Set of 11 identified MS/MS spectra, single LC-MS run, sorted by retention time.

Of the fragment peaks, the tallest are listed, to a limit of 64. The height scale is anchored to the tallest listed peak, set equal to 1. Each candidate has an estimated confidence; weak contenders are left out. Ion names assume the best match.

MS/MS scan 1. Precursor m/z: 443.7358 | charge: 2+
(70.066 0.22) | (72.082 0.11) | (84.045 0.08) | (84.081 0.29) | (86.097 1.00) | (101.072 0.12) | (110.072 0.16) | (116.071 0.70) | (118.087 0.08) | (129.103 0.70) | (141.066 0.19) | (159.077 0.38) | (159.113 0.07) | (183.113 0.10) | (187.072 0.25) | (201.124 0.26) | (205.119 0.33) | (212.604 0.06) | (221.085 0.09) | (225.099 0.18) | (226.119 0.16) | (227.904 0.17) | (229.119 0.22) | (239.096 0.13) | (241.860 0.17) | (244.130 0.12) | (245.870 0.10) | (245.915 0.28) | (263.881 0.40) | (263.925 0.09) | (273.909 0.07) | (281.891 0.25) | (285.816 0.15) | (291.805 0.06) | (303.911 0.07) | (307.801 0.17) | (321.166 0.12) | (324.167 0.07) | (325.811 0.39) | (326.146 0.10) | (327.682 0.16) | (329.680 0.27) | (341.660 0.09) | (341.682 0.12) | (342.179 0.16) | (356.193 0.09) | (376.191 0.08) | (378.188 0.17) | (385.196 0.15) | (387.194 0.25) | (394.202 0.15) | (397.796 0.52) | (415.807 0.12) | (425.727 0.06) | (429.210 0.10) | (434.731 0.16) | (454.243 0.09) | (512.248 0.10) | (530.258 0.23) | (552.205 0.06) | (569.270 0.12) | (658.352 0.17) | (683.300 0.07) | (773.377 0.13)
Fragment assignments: 118.087 y1; 205.119 y2; 342.179 y3; 429.210 y4; 530.258 y5; 658.352 y6; 329.680 y6++; 773.377 y7; 387.194 y7++; 229.119 b2; 341.682 b6++; 385.196 b7++; 324.167 y3-H2O; 512.248 y5-H2O; 321.166 y6-NH3++; 378.188 y7-H2O++; 376.191 b7-H2O++; 201.124 a2; 434.731 prec-H2O++; 326.146 int TSH; 454.243 int KTSH; 72.082 V immonium; 84.081 K-NH3 immonium; 86.097 L/I immonium; 110.072 H immonium
Call: LDKTSHSV
Confidence: 99%
Monoisotopic mass: 885.4556 Da
Precursor mass error: +1.6 ppm
Backbone bonds with an ion: 7 of 7
Measured neutral mass: 885.457 Da
Residues the ladder does not order: none

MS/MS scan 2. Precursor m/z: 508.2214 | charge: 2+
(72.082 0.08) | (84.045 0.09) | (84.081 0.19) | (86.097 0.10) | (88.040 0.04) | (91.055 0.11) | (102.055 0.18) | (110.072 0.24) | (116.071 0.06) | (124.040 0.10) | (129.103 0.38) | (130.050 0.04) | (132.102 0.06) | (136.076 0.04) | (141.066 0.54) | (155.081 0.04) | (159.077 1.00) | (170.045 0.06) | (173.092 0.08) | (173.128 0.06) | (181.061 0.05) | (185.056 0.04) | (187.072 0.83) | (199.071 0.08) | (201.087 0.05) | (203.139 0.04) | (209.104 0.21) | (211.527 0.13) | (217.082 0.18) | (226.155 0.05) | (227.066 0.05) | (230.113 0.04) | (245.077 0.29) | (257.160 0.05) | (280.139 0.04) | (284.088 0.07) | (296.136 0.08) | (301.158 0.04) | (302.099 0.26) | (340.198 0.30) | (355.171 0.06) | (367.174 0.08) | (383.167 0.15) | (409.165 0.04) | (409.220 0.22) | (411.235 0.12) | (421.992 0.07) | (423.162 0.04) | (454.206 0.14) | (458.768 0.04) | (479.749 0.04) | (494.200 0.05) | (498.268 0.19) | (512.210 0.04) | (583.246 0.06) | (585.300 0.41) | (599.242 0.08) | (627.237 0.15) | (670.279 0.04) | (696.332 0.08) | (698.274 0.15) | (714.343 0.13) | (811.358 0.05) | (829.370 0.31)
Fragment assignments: 132.102 y1; 203.139 y2; 340.198 y3; 411.235 y4; 498.268 y5; 585.300 y6; 714.343 y7; 829.370 y8; 187.072 b2; 302.099 b3; 696.332 y7-H2O; 811.358 y8-H2O; 284.088 b3-H2O; 159.077 a2; 199.071 int ES-H2O; 209.104 int AH; 217.082 int ES; 227.066 int ED-H2O; 245.077 int ED; 280.139 int AHA; 296.136 int SAH; 367.174 int SAHA; 383.167 int SSAH; 84.045 E-H2O immonium; 86.097 L/I immonium; 88.040 D immonium; 102.055 E immonium; 110.072 H immonium
Call: GEDESSAHAL
Confidence: 99%
Monoisotopic mass: 1014.4254 Da
Precursor mass error: +2.8 ppm
Backbone bonds with an ion: 8 of 9
Measured neutral mass: 1014.428 Da
Residues the ladder does not order: G1-E2

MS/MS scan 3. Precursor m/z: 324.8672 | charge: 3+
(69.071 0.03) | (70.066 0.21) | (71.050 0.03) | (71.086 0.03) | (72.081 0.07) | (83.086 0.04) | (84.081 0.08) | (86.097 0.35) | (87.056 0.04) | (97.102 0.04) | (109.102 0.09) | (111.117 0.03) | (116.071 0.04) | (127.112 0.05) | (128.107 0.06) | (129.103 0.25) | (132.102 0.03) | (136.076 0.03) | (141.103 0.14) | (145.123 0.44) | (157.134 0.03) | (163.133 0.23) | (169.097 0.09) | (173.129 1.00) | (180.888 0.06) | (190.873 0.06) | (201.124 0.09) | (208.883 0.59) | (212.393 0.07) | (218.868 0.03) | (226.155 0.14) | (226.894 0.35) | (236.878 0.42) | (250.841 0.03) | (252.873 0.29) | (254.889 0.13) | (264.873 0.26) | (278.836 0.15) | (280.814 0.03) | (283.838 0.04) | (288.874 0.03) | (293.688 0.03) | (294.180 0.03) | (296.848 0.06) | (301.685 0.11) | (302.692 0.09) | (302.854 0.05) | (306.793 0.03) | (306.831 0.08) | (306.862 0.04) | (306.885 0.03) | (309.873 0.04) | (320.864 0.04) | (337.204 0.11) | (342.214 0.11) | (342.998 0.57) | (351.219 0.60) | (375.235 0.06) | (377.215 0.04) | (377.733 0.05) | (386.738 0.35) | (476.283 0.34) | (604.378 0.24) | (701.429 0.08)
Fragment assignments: 375.235 y3; 476.283 y4; 604.378 y5; 302.692 y5++; 701.429 y6; 351.219 y6++; 386.738 y7++; 201.124 b2; 293.688 y5-H2O++; 294.180 y5-NH3++; 342.214 y6-H2O++; 377.733 y7-H2O++; 173.129 a2; 70.066 P immonium; 72.081 V immonium; 84.081 K-NH3 immonium; 86.097 L/I immonium
Call: SIAPKTTRV
Confidence: 95%
Monoisotopic mass: 971.5764 Da
Precursor mass error: +3.5 ppm
Backbone bonds with an ion: 5 of 8
Measured neutral mass: 971.580 Da
Residues the ladder does not order: S1-I2, T7-V9

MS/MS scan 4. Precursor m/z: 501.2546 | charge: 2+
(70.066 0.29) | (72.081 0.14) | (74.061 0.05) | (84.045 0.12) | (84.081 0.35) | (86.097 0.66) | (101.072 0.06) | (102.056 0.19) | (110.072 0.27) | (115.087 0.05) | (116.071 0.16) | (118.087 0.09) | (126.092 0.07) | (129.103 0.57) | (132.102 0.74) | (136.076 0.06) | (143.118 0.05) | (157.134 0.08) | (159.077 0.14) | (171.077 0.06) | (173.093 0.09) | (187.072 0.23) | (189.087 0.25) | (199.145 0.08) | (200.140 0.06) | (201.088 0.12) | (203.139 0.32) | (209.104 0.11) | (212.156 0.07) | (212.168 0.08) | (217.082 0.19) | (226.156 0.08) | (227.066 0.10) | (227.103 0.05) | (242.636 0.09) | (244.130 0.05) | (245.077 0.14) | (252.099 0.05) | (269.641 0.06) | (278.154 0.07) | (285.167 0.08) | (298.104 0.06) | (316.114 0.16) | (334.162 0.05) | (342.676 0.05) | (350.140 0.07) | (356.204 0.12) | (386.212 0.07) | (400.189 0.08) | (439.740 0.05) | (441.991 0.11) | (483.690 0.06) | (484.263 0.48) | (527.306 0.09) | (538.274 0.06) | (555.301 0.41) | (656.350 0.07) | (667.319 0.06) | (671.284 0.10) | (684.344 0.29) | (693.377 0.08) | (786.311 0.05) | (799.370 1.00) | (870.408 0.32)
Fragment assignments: 132.102 y1; 203.139 y2; 285.167 b2; 356.204 b3; 484.263 b4; 242.636 b4++; 555.301 b5; 278.154 b5++; 684.344 b6; 342.676 b6++; 799.370 b7; 400.189 b7++; 870.408 b8; 538.274 b5-NH3; 269.641 b5-NH3++; 667.319 b6-NH3; 334.162 b6-NH3++; 527.306 a5; 656.350 a6; 159.077 int DA-CO; 173.093 int AE-CO; 187.072 int DA; 201.088 int AE; 217.082 int ED-CO; 227.066 int ED-H2O; 245.077 int ED; 298.104 int AED-H2O; 316.114 int AED; 84.045 E-H2O immonium; 86.097 L/I immonium; 101.072 Q immonium; 102.056 E immonium
Call: RQAQAEDAL
Confidence: 99%
Monoisotopic mass: 1000.4938 Da
Precursor mass error: +0.9 ppm
Backbone bonds with an ion: 7 of 8
Measured neutral mass: 1000.495 Da
Residues the ladder does not order: R1-Q2

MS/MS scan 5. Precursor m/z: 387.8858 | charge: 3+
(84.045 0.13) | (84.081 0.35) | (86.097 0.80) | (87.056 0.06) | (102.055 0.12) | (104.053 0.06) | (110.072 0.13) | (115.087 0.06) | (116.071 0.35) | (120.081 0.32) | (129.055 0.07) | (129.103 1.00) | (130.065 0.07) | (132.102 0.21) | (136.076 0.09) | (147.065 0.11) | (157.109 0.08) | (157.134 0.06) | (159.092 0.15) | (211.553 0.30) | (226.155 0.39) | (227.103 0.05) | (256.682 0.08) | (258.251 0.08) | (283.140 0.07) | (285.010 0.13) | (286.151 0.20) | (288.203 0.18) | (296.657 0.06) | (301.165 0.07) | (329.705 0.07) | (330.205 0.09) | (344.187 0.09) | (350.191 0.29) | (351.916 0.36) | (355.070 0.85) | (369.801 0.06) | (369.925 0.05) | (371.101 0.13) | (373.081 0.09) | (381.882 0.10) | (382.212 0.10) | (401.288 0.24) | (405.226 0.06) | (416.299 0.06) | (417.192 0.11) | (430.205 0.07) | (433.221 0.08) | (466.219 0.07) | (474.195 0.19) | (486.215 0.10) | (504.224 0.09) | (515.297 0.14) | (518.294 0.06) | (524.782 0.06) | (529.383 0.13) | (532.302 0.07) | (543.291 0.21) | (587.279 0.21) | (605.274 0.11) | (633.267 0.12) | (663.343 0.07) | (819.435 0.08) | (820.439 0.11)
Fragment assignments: 132.102 y1; 288.203 y2; 401.288 y3; 529.383 y4; 286.151 b2; 417.192 b3; 504.224 b4; 633.267 b5; 256.682 y4-NH3++; 486.215 b4-H2O; 605.274 a5; 381.882 prec-H2O+++; 382.212 prec-NH3+++; 84.045 E-H2O immonium; 84.081 K-NH3 immonium; 86.097 L/I immonium; 102.055 E immonium; 104.053 M immonium
Call: REMSEKIRI
Confidence: 99%
Monoisotopic mass: 1160.6336 Da
Precursor mass error: +1.7 ppm
Backbone bonds with an ion: 7 of 8
Measured neutral mass: 1160.636 Da
Residues the ladder does not order: R1-E2

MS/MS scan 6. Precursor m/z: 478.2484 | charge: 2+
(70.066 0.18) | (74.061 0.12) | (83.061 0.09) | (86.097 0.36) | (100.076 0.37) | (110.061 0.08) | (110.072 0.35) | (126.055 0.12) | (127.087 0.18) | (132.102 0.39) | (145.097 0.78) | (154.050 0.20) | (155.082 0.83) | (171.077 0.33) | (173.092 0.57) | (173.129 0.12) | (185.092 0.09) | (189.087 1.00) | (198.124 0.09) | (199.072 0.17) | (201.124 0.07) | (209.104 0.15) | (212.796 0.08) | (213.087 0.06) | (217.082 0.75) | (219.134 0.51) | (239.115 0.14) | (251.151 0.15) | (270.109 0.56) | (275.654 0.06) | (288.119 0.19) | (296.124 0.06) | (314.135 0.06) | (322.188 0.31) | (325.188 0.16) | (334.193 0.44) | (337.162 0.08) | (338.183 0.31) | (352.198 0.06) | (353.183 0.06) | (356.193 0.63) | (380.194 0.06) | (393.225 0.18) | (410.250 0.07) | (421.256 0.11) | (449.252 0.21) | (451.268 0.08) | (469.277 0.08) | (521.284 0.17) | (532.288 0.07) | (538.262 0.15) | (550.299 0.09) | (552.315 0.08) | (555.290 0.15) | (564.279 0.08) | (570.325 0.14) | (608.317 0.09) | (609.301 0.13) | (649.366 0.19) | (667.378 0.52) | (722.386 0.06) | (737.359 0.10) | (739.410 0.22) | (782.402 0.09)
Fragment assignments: 132.102 y1; 219.134 y2; 555.290 y5; 739.410 y7; 217.082 b2; 288.119 b3; 538.262 b5; 609.301 b6; 737.359 b7; 201.124 y2-H2O; 722.386 y7-NH3; 199.072 b2-H2O; 270.109 b3-H2O; 189.087 a2; 322.188 int ALH; 337.162 int HAQ; 393.225 int ALHA; 86.097 L/I immonium; 110.072 H immonium
Call: SEALHAQSL
Confidence: 99%
Monoisotopic mass: 954.4771 Da
Precursor mass error: +5.4 ppm
Backbone bonds with an ion: 7 of 8
Measured neutral mass: 954.482 Da
Residues the ladder does not order: S1-E2

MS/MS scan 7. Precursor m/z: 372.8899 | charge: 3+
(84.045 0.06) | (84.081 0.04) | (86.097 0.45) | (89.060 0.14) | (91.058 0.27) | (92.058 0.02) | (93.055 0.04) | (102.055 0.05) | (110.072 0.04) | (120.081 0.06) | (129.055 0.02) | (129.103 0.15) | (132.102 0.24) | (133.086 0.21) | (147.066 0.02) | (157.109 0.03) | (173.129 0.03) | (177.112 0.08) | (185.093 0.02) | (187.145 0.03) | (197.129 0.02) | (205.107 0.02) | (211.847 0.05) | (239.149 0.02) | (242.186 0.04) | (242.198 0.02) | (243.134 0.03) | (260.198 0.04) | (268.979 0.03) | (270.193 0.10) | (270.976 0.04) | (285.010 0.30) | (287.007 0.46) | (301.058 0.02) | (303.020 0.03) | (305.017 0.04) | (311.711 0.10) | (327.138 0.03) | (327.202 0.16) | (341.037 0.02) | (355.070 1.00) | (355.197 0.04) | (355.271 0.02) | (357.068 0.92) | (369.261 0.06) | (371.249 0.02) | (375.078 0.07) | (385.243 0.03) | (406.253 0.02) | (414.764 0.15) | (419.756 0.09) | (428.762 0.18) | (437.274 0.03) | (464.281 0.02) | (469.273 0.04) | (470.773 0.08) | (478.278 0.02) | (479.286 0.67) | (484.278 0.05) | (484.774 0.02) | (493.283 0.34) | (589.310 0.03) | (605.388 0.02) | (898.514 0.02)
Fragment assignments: 132.102 y1; 270.193 b2; 369.261 b3; 311.711 b5++; 385.243 b6++; 428.762 b7++; 493.283 b8++; 243.134 y2-H2O; 605.388 b5-NH3; 419.756 b7-H2O++; 484.278 b8-H2O++; 484.774 b8-NH3++; 242.198 a2; 84.045 E-H2O immonium; 86.097 L/I immonium; 102.055 E immonium; 120.081 F immonium
Call: RIVPRFSEL
Confidence: 99%
Monoisotopic mass: 1115.6451 Da
Precursor mass error: +2.5 ppm
Backbone bonds with an ion: 6 of 8
Measured neutral mass: 1115.648 Da
Residues the ladder does not order: R1-I2, P4-R5

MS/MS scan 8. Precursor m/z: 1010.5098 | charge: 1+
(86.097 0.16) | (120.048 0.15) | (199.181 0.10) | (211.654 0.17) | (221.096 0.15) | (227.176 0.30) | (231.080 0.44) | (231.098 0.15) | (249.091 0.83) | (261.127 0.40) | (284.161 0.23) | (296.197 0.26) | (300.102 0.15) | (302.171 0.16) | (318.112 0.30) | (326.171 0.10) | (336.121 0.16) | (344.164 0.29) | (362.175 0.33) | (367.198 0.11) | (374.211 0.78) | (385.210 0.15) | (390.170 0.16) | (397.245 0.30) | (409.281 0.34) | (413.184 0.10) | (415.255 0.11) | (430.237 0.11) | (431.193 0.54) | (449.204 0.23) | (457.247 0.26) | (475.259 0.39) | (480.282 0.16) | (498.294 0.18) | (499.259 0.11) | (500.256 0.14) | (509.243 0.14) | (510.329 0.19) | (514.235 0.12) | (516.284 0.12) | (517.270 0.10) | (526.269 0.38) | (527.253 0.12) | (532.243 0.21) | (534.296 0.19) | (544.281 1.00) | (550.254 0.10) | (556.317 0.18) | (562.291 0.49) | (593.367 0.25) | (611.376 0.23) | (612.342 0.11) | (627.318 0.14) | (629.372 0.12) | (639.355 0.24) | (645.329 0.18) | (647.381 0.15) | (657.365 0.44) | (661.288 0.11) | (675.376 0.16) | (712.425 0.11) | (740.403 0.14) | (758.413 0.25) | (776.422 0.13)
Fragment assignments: 227.176 b2; 374.211 b3; 475.259 b4; 562.291 b5; 675.376 b6; 776.422 b7; 457.247 b4-H2O; 498.294 b5-CH4SO; 544.281 b5-H2O; 611.376 b6-CH4SO; 657.365 b6-H2O; 712.425 b7-CH4SO; 758.413 b7-H2O; 199.181 a2; 534.296 a5; 647.381 a6; 284.161 int TSL-H2O; 302.171 int TSL; 318.112 int M[+15.9949]TS-H2O; 336.121 int M[+15.9949]TS; 344.164 int LM[+15.9949]T-H2O; 362.175 int LM[+15.9949]T; 449.204 int LM[+15.9949]TS; 86.097 L/I immonium
Call: LLM[+15.9949]TSLTES
Confidence: 99%
Monoisotopic mass: 1009.5002 Da
Precursor mass error: +2.3 ppm
Backbone bonds with an ion: 6 of 8
Measured neutral mass: 1009.503 Da
Residues the ladder does not order: E8-S9

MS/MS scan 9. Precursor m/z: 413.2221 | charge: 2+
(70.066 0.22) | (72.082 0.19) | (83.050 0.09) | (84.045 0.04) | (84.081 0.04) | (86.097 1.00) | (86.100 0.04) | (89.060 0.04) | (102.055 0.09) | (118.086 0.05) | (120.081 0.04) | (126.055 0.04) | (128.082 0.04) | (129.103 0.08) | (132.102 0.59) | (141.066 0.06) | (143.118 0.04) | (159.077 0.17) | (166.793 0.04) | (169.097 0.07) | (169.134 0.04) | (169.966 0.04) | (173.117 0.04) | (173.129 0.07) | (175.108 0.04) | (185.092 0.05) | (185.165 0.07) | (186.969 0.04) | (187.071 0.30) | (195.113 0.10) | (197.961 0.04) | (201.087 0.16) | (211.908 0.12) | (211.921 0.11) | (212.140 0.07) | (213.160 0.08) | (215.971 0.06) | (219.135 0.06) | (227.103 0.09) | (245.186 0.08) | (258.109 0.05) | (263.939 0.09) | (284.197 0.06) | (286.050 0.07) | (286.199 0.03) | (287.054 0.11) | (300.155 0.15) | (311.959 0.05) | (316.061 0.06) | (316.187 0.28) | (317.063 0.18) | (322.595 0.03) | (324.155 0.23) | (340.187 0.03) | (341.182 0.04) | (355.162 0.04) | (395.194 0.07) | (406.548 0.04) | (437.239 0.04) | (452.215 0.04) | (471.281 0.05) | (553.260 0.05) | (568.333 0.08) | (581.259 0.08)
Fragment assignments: 132.102 y1; 245.186 y2; 471.281 y4; 568.333 y5; 187.071 b2; 258.109 b3; 355.162 b4; 452.215 b5; 581.259 b6; 159.077 a2; 553.260 a6; 169.097 int AP; 195.113 int PP; 201.087 int EA; 227.103 int PE; 324.155 int PPE; 340.187 int PEL; 395.194 int EAPP; 437.239 int PPEL; 70.066 P immonium; 84.045 E-H2O immonium; 86.097 L/I immonium; 102.055 E immonium
Call: GEAPPELL
Confidence: 95%
Monoisotopic mass: 824.4280 Da
Precursor mass error: +2.0 ppm
Backbone bonds with an ion: 6 of 7
Measured neutral mass: 824.430 Da
Residues the ladder does not order: G1-E2

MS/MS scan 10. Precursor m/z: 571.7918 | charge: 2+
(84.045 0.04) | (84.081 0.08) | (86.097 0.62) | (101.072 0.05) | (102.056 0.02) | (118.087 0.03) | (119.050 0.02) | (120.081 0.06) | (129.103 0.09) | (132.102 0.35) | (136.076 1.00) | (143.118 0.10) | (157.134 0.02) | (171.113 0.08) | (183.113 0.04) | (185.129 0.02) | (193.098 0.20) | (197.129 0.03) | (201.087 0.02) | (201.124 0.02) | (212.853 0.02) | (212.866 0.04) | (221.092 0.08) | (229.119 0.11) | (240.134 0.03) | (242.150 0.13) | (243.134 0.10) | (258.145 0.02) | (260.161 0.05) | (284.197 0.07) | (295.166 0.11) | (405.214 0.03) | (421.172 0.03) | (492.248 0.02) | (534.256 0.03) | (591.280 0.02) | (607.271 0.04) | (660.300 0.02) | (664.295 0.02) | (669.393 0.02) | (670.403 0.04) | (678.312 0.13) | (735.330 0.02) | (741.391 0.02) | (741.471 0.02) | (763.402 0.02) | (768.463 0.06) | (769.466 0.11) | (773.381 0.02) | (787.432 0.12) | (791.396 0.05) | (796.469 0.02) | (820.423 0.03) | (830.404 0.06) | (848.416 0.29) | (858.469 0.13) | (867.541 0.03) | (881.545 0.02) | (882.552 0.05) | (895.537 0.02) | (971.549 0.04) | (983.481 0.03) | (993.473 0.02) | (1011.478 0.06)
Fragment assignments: 132.102 y1; 295.166 y2; 258.145 b2; 405.214 b3; 492.248 b4; 607.271 b5; 678.312 b6; 791.396 b7; 848.416 b8; 1011.478 b9; 240.134 b2-H2O; 660.300 b6-H2O; 773.381 b7-H2O; 830.404 b8-H2O; 993.473 b9-H2O; 763.402 a7; 820.423 a8; 983.481 a9; 143.118 int LG-CO; 157.134 int AL-CO; 171.113 int LG; 185.129 int AL; 193.098 int GY-CO; 221.092 int GY; 242.150 int ALG; 421.172 int FSDA; 84.045 E-H2O immonium; 84.081 K-NH3 immonium; 86.097 L/I immonium; 102.056 E immonium; 120.081 F immonium; 136.076 Y immonium
Call: KEFSDALGYL
Confidence: 99%
Monoisotopic mass: 1141.5655 Da
Precursor mass error: +3.1 ppm
Backbone bonds with an ion: 8 of 9
Measured neutral mass: 1141.569 Da
Residues the ladder does not order: K1-E2

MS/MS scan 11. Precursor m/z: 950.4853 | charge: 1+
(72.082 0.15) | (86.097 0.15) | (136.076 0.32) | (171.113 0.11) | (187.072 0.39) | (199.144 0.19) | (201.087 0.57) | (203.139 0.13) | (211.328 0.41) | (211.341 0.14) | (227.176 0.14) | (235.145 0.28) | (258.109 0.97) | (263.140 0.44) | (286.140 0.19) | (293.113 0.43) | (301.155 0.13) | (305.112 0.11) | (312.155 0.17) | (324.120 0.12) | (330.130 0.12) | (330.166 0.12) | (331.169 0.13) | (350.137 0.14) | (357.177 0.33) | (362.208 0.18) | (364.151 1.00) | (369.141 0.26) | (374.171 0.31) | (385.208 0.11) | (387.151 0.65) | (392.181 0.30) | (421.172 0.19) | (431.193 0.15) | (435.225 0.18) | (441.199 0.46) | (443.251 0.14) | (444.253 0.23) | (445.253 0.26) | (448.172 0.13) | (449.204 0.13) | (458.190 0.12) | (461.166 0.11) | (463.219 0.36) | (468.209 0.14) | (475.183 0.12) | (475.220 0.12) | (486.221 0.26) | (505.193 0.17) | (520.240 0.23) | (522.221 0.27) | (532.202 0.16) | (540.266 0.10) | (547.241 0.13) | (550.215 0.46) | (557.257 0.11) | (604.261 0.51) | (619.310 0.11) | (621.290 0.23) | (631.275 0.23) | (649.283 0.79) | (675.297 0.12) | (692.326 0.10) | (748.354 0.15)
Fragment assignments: 203.139 y2; 187.072 b2; 258.109 b3; 387.151 b4; 550.215 b5; 649.283 b6; 748.354 b7; 369.141 b4-H2O; 532.202 b5-H2O; 631.275 b6-H2O; 522.221 a5; 621.290 a6; 330.130 int EAE; 362.208 int YVV; 364.151 int AEY; 374.171 int EYV-H2O; 392.181 int EYV; 463.219 int AEYV; 72.082 V immonium; 86.097 L/I immonium; 136.076 Y immonium
Call: GEAEYVVAL
Confidence: 99%
Monoisotopic mass: 949.4757 Da
Precursor mass error: +2.5 ppm
Backbone bonds with an ion: 6 of 8
Measured neutral mass: 949.478 Da
Residues the ladder does not order: G1-E2, A8-L9

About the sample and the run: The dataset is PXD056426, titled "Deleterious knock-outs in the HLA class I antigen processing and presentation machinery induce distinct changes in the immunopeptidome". In terms of species, the sample is from Homo sapiens. Experimental condition: strain: HAP1; material: cultured cells; extract: HLA class I immunopeptides (W6/32 immunoprecipitation). The workflow contained no protease digestion step. Fragmentation: HCD; instrument: Q Exactive HF.